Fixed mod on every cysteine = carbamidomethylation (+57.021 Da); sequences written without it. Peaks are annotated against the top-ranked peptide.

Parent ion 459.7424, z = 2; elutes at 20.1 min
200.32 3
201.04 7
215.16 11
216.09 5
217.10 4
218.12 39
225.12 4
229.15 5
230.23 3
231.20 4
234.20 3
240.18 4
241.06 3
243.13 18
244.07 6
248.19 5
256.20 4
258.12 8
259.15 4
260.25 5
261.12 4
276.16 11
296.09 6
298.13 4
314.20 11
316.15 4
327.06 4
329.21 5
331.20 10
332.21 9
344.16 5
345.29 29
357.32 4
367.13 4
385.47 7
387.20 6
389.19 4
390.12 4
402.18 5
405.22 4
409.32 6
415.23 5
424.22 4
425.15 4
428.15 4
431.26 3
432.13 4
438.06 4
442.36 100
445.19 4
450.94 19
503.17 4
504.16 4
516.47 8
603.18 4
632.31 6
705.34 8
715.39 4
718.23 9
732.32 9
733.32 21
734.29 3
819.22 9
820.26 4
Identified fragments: 276.16: y2 +EK, 405.22: y3 +E, 504.16: y4 +V, 603.18: y5 +V, 718.23: y6 +D, 819.22: y7 +T, 201.04: b2 +VT, 316.15: b3 +D, 415.23: b4 +V, 298.13: b3-H2O, 450.94: prec-H2O 2+, 820.26: y7 isotope
Shortlist: {"VTDVVEEK": 0.99}
Mods: none; Chemical formula: C39H67N9O16; Calculated monoisotopic mass: 917.4706 Da; Precursor mass error: -0.4 ppm; Bonds covered: 6 of 7; Neutral mass: 917.470 Da; Order not shown by the fragments: E7-K8

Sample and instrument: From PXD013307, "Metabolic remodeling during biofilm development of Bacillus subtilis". Sample organism: Bacillus subtilis subsp. subtilis NCIB 3610 = ATCC 6051 = DSM 10. Recorded for this sample: strain: NCIB 3610; material: pellicle biofilm cells; time: 28 h. The peptides result from digestion with trypsin. The experiment used HCD for fragmentation. Fragments were measured at unit resolution, so match them within 0.5 m/z.